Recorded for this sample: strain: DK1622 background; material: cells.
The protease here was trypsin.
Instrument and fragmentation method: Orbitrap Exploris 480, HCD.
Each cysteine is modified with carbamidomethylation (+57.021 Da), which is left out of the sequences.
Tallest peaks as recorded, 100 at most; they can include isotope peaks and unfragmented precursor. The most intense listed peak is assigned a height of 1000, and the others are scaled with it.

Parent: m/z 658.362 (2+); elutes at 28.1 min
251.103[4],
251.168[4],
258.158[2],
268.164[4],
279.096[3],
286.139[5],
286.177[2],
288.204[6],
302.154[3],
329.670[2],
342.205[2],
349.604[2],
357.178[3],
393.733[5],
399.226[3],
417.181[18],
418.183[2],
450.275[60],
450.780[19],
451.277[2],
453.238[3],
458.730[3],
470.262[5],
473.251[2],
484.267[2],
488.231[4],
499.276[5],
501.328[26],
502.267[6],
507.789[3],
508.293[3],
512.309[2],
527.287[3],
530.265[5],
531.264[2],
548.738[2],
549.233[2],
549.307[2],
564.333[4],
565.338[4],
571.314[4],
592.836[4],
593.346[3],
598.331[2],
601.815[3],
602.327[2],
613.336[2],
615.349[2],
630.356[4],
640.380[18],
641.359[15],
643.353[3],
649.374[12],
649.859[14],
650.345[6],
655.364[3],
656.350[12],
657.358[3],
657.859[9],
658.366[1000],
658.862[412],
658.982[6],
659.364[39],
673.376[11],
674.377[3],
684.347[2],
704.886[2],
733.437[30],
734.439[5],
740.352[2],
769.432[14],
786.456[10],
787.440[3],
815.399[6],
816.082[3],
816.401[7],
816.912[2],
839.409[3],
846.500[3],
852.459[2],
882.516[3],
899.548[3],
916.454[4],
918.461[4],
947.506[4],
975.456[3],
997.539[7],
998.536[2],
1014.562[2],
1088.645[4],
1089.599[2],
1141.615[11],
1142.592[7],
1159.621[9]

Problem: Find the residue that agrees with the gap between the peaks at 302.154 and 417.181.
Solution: Spacing 115.027 -> aspartate (D), residue mass 115.027.

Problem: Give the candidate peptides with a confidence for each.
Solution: MGLDILGDAVRR, probability 99%

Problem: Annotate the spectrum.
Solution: 658.366: p(2+) | 658.862: p(2+) 13C | 450.275: y(8)(2+) | 659.364: p(2+) 13C2 | 501.328: y(4) | 450.780: y(8)(2+) 13C | 417.181: b(4) | 649.859: p-NH3(2+) | 769.432: y(7)-NH3 | 656.350: y(6)-NH3 | 673.376: y(6) | 1141.615: b(11) | 786.456: y(7) | 997.539: y(9)-NH3 | 502.267: a(5) | 815.399: b(8) | 530.265: b(5) | 393.733: y(7)(2+) | 499.276: y(9)-NH3(2+) | 286.139: internal-GLD | 564.333: y(10)(2+) | 571.314: b(11)(2+) | 592.836: y(11)(2+) | 643.353: b(6) | 655.364: y(6)-H2O | 399.226: internal-GLDI | 302.154: b(3) | 882.516: y(8)-NH3 | 674.377: y(6) 13C | 899.548: y(8) | 508.293: y(9)(2+) 13C | 657.358: y(6)-NH3 13C | 507.789: y(9)(2+) | 998.536: y(9)-NH3 13C | 531.264: b(5) 13C | 1014.562: y(9) | 451.277: y(8)(2+) 13C2 | 342.205: internal-LDI | 418.183: b(4) 13C
Probably co-isolated: QVELLPAPPPVR/2 at m/z 658.39, with 357.178: b(3) | 470.262: b(4) | 733.437: y(7) | 1088.645: y(10)